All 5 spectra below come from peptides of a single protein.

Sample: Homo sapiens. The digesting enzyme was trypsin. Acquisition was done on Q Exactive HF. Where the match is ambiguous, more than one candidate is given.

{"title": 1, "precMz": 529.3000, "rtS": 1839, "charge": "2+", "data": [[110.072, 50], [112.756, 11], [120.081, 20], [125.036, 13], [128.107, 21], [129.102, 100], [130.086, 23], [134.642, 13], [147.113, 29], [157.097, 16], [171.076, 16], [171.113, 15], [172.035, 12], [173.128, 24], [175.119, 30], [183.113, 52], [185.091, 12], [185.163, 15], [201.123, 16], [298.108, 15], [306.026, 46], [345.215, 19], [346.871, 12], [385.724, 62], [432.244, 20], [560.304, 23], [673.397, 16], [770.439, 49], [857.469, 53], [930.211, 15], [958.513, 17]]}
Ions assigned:
129.102: y1-H2O
130.086: y1-NH3
147.113: y1
157.097: internal SP-CO
173.128: a2
183.113: b2-H2O
185.091: internal SP
201.123: b2
345.215: y3
385.724: y7++
432.244: y4
560.304: y5
673.397: y6
770.439: y7
857.469: y8
958.513: y9
First choice: VTSPLQSPTK, 99%

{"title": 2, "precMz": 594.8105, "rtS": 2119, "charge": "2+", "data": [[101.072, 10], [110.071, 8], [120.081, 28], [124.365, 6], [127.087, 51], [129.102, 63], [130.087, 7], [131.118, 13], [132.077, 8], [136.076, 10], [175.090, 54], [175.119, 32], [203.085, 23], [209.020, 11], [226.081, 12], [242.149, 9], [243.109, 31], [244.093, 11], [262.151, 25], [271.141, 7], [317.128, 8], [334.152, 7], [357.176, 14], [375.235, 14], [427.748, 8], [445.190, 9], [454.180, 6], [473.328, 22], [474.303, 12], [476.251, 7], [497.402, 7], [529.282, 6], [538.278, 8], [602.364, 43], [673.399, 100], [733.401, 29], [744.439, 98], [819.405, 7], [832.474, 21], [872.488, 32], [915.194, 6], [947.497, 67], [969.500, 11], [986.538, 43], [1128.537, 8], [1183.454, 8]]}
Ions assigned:
101.072: immonium Q
175.090: a2
175.119: y1
203.085: b2
243.109: internal NQ
262.151: y2
271.141: internal QAA
317.128: b3
375.235: y3
427.748: y8-H2O++
445.190: b4
474.303: y4
602.364: y5
673.399: y6
744.439: y7
872.488: y8
986.538: y9
First choice: AMNQAAQVLSR, 99%

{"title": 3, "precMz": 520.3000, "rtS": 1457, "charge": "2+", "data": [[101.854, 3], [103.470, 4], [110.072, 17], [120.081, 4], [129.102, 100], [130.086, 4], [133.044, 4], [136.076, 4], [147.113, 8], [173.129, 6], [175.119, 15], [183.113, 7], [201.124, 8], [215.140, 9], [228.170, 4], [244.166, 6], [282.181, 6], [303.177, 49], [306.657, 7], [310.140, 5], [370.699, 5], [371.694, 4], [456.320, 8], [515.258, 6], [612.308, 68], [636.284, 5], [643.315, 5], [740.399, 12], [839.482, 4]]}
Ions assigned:
173.129: a2
175.119: y1
183.113: b2-H2O
201.124: b2
228.170: internal VK
282.181: b3-H2O
303.177: y2
306.657: y5++
310.140: internal PPD
370.699: y6++
515.258: y4
612.308: y5
740.399: y6
839.482: y7
First choice: VTVKPPDQR, 99%

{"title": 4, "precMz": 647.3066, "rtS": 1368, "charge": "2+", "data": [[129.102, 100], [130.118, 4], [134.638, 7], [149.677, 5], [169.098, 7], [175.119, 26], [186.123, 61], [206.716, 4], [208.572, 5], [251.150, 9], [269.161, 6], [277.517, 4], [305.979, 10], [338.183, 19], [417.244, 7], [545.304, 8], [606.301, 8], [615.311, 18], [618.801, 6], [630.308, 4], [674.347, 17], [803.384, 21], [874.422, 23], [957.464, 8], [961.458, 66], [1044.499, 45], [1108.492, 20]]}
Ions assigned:
169.098: b2-NH3
175.119: y1
186.123: b2
269.161: b3-CH4SO
417.244: y3
545.304: y4
615.311: p-CH4SO++
618.801: y10++
674.347: y5
803.384: y6
874.422: y7
961.458: y8
1044.499: y9-CH4SO
1108.492: y9
First choice: GKM(ox)SAEEQLER, 99%

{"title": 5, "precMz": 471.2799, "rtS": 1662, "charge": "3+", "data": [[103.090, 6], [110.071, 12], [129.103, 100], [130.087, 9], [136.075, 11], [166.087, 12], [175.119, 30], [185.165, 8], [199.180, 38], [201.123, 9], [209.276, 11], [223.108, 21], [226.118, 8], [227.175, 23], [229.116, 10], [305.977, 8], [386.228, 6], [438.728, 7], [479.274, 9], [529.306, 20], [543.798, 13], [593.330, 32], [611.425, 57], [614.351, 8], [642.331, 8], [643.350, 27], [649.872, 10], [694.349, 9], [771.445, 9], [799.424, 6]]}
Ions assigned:
129.103: y1-H2O
130.087: y1-NH3
199.180: a2
227.175: b2
386.228: y6++
479.274: y8++
529.306: y4
543.798: y9++
593.330: y10++
643.350: y5
649.872: y11++
771.445: y6
First choice: ILVESVKNPERK, 99%

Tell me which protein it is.
Pleckstrin homology domain-containing family A member 7 (PLEKHA7, Q6IQ23).

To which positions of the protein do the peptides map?
AMNQAAQVLSR (276-286), VTVKPPDQR (594-602), ILVESVKNPERK (831-842), VTSPLQSPTK (901-910), GKMSAEEQLER (1069-1079).

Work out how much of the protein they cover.
The covered part amounts to 53 of 1121 residues (5%).